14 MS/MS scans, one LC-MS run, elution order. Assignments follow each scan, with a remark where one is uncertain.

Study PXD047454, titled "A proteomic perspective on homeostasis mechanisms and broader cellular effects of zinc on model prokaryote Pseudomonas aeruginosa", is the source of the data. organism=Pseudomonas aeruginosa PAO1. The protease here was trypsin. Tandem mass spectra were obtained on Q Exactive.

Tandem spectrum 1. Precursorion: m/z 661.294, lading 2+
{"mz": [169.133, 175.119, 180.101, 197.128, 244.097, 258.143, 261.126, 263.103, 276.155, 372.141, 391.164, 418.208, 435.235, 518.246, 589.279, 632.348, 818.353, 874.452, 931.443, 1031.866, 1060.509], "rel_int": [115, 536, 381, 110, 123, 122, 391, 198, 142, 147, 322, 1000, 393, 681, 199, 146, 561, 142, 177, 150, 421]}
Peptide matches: unknown

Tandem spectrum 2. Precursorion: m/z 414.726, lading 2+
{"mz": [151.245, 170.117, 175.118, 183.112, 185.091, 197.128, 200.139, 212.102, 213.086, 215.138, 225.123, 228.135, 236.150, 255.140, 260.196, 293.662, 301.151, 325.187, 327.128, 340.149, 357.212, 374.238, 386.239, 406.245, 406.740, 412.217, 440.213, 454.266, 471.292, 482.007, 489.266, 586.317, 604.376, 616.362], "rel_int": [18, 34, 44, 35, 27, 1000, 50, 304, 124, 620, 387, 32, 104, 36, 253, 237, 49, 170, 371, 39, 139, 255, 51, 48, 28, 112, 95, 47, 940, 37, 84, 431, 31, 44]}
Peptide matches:
1. ELDPNLK (80%)
Ion assignments:
- internal DP-CO, 185.091
- internal NL-CO, 200.139
- internal PN, 212.102
- internal DP, 213.086
- a2, 215.138
- b2-H2O, 225.123
- internal NL, 228.135
- y4++, 236.150
- y2, 260.196
- y5++, 293.662
- internal PNL, 325.187
- internal DPN, 327.128
- b3-H2O, 340.149
- y3-NH3, 357.212
- y3, 374.238
- internal LDPN, 440.213
- y4-NH3, 454.266
- y4, 471.292
- y5, 586.317

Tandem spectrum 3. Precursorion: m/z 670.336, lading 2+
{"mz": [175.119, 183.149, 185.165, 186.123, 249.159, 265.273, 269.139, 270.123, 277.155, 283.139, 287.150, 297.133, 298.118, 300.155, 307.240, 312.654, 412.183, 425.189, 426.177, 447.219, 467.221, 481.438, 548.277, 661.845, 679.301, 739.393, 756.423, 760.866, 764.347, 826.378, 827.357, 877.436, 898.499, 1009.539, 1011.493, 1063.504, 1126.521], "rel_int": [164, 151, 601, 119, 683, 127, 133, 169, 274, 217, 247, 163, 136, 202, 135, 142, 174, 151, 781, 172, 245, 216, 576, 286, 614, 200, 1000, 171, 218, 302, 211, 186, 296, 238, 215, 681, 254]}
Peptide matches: unassigned

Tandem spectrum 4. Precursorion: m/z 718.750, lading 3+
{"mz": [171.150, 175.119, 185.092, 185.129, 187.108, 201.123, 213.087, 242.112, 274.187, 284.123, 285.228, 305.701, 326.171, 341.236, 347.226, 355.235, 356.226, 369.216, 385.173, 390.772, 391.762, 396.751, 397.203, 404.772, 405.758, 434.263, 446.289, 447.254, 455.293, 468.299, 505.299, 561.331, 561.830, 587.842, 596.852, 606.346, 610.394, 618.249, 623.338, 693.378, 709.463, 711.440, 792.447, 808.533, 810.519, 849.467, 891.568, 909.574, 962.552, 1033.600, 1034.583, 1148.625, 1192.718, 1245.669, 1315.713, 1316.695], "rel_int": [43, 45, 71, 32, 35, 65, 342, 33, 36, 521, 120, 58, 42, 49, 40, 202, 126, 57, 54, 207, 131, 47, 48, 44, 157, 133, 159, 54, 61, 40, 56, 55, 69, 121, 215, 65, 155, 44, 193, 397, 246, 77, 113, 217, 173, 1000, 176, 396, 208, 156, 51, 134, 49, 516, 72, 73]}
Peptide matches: unknown

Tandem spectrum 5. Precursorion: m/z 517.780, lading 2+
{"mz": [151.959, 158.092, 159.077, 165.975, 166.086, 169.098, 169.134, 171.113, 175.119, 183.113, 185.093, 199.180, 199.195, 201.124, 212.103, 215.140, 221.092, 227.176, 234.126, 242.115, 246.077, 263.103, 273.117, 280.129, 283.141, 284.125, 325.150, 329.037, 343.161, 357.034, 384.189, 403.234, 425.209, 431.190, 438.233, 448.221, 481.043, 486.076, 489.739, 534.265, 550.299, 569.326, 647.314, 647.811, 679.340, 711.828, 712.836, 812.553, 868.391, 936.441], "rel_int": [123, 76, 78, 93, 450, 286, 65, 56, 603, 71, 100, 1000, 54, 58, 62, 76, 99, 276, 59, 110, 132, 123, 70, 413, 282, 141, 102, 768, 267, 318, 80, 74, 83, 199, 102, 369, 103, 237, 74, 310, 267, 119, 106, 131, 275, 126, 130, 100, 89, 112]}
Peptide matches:
1. LISATTPANF (75%)
Ion assignments:
- y1, 166.086
- a2, 199.180
- b2, 227.176
- y2-NH3, 263.103
- y2, 280.129
- internal PAN, 283.141
- internal TPAN, 384.189
- y4-NH3, 431.190
- y4, 448.221
- b6-H2O, 569.326

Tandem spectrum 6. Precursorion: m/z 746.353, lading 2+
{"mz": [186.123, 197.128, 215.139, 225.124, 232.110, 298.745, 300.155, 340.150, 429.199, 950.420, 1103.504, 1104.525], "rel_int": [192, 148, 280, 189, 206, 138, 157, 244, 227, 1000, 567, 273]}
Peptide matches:
1. EIDALGGAMAEATDK (60%)
Ion assignments:
- a2, 215.139
- b2-H2O, 225.124
- internal IDA, 300.155
- b3-H2O, 340.150
- b4, 429.199
- y10, 950.420

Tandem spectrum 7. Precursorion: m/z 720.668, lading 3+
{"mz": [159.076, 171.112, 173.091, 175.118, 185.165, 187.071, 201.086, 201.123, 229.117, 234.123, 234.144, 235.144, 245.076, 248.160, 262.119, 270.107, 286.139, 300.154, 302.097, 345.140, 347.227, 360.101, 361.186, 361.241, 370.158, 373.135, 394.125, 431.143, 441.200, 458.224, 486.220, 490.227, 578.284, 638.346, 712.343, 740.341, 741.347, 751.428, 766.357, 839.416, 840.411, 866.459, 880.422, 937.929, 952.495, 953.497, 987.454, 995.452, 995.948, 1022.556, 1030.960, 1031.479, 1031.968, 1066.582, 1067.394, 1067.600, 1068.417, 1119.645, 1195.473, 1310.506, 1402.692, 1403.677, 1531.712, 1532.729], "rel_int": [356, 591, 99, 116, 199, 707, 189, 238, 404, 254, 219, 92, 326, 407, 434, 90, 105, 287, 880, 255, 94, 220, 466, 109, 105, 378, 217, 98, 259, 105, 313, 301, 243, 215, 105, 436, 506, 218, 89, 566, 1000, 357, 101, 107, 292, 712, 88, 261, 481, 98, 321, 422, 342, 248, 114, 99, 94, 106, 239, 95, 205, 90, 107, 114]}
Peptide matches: none found
Some peaks fit a peptide that may have been co-isolated: GEDALIVYDDLSK, charge 2, m/z 719.36; its peaks: b2 187.071, y2 234.144, b3 302.097, y3 347.227, b4 373.135, b5 486.220, y6 740.341, y7 839.416, y8 952.495

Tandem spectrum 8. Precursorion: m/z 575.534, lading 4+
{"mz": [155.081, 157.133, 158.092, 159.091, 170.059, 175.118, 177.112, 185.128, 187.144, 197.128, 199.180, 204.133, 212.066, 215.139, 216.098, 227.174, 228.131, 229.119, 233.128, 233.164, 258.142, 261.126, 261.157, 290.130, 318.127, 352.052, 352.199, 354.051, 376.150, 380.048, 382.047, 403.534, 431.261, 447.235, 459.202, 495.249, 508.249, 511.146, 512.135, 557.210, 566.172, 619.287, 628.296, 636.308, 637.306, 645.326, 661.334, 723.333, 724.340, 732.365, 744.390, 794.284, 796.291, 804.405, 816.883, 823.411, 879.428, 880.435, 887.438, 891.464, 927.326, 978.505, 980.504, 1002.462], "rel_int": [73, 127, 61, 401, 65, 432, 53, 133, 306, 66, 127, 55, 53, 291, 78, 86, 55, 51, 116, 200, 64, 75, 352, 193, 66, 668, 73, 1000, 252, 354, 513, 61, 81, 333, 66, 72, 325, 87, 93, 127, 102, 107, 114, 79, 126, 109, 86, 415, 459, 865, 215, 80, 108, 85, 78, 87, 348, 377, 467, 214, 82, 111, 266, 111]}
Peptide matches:
1. ITHVLNIDMPYDPESYVHR (40%)
Ion assignments:
- y1-NH3, 158.092
- y1, 175.118
- a2, 187.144
- b2-H2O, 197.128
- b2, 215.139
- b3, 352.199
- y5, 661.334
- y7, 887.438
- y8, 1002.462

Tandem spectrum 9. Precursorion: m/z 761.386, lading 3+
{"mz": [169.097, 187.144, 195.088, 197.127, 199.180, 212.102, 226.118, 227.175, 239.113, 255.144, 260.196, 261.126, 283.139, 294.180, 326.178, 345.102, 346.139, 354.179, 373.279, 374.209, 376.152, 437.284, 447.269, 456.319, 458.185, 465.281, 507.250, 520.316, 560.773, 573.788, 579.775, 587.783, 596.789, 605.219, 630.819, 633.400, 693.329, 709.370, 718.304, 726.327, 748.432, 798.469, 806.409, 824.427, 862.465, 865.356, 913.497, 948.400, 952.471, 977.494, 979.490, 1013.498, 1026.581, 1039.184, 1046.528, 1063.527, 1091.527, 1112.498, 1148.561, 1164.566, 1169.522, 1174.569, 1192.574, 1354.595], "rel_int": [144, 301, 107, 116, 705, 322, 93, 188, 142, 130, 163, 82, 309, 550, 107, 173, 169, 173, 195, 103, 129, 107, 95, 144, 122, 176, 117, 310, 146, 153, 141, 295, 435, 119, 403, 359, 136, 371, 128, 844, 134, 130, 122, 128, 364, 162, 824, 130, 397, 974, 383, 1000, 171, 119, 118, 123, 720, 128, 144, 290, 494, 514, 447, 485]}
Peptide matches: no reliable match

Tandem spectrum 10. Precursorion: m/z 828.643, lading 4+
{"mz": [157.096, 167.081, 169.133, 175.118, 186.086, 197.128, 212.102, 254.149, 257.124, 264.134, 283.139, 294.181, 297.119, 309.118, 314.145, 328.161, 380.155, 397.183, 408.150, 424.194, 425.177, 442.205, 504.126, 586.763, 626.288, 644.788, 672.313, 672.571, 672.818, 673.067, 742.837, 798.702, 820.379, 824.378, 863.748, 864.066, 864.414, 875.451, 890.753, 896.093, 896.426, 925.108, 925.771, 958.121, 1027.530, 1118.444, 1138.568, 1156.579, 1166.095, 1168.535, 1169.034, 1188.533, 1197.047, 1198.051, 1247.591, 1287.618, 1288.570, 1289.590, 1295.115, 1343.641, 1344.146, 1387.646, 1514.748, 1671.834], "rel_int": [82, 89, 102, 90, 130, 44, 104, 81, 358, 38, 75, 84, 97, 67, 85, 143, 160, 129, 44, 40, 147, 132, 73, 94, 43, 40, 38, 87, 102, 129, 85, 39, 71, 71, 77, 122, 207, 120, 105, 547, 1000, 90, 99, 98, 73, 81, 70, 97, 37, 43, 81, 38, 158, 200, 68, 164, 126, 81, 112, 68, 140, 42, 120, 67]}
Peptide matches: no confident match

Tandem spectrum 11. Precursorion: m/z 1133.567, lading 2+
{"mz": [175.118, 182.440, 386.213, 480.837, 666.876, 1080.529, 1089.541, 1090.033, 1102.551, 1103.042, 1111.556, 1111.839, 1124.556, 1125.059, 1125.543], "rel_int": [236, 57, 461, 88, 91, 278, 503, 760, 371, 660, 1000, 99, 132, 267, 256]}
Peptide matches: no peptide assigned

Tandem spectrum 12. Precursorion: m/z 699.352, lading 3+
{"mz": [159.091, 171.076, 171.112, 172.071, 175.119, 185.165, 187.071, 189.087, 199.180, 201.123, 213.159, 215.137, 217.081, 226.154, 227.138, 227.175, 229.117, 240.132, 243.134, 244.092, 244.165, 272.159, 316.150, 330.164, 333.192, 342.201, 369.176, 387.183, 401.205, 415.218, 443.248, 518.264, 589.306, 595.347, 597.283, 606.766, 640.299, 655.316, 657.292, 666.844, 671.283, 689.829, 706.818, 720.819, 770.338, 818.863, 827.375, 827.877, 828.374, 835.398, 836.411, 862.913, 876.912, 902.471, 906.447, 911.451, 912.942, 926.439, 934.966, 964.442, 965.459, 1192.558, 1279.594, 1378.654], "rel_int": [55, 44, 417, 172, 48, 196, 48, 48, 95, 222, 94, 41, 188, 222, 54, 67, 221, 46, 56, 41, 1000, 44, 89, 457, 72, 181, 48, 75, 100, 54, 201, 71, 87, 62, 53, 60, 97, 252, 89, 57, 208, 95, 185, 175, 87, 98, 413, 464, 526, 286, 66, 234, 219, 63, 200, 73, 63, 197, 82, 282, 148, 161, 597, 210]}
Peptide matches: none found

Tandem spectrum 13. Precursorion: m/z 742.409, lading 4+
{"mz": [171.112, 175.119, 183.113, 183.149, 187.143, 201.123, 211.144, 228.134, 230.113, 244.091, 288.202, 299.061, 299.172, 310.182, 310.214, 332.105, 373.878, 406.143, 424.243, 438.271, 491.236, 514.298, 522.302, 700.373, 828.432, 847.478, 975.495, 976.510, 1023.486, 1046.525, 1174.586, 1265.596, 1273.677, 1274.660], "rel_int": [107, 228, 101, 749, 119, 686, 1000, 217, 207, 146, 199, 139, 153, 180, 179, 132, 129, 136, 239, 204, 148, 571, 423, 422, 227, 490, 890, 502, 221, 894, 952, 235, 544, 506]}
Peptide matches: no peptide assigned

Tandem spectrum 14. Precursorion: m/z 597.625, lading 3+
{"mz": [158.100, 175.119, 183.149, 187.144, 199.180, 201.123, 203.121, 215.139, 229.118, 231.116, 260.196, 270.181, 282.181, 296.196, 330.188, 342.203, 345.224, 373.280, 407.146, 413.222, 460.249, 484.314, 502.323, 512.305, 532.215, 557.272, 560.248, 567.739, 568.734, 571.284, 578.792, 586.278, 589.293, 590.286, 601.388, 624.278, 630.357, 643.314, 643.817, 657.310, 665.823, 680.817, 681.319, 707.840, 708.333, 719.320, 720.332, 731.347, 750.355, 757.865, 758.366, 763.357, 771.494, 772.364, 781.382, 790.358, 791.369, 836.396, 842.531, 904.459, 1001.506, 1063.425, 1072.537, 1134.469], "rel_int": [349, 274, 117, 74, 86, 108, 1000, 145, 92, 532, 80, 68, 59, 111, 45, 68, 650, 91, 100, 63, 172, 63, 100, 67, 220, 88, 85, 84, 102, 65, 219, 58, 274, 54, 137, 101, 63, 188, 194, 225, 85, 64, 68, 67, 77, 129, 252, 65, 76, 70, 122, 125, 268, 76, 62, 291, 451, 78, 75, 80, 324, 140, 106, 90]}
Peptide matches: unknown